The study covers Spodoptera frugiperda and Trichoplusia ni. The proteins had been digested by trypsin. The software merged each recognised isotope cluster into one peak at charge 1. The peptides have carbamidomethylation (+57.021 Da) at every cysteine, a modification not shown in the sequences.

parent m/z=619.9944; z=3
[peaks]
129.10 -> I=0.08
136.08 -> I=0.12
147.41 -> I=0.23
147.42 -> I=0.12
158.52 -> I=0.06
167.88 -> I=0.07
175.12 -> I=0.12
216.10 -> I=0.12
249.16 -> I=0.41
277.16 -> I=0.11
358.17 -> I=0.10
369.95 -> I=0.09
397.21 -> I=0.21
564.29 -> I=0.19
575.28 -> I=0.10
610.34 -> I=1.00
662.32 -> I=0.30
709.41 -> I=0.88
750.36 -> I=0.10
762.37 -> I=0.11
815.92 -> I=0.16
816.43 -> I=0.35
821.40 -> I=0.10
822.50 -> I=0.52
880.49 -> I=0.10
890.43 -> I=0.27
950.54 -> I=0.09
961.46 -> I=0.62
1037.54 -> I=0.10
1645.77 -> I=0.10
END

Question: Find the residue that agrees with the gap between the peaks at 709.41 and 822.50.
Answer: The observed gap, 113.09, agrees with the residue mass of leucine or isoleucine (L/I), 113.08.

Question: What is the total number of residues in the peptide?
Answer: Peptide length = 18 residues.

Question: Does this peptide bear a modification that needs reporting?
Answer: No, nothing to report.

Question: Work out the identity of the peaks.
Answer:
y1 175.12
y5 610.34
y6 709.41
y7 822.50
y8 950.54
y16^2 815.92
b6 564.29
b8 750.36
b9 821.40
b12^2 575.28
b10-H2O 890.43
SQ internal 216.10

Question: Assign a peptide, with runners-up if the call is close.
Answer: VQHGAAGEASQLVAQHVR
Est. probability: 0.99

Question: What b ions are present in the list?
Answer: b6, b8, b9 and b12.

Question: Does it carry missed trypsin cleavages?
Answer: No, none.

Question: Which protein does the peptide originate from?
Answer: RNA helicase (LOC113501764, A0A7E5WDM0, Trichoplusia ni), residues 470 to 487.

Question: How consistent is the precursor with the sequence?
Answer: Error in ppm: +0.4 (calculated m/z 619.9941).